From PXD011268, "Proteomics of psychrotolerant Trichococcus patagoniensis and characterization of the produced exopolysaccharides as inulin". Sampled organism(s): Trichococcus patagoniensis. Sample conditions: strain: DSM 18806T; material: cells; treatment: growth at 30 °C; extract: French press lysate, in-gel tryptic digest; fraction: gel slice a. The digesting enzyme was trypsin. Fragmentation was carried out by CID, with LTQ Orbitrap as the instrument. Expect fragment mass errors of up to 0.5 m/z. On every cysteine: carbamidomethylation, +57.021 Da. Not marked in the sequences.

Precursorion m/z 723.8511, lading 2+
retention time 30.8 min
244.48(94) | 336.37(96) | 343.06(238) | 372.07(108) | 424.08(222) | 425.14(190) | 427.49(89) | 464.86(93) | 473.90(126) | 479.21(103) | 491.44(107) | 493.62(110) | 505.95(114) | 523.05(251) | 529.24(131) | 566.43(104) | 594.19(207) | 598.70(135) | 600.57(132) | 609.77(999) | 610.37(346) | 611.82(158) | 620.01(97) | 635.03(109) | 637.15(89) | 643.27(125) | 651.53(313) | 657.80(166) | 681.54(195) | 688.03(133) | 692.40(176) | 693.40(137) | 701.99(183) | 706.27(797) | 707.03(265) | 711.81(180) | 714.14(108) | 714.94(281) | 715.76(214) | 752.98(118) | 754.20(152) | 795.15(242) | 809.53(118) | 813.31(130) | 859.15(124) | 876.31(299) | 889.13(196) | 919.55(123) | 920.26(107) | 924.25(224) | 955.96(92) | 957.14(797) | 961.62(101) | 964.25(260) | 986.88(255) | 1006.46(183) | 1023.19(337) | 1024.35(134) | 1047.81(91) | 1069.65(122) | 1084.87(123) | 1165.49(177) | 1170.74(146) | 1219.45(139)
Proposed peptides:
* DINM[+15.9949]YTGIVNYK (98%)
Formula: C64H99N15O21S | Error: +1.1 ppm | Cleavages seen: 6 of 11 | Source protein: Vitamin B12-dependent ribonucleotide reductase (C8U37_11010, A0A2T5IJT7) | Species: Trichococcus patagoniensis
Peak annotations: b3 at 343.06, y3 at 424.08, y8 2+ at 479.21, y4 at 523.05, y10 2+ at 609.77, b5-H2O at 635.03, precursor-H2O 2+ at 714.94, b6 at 754.20, b8 at 924.25, y8 at 957.14, b9 at 1023.19, b9 iso1 at 1024.35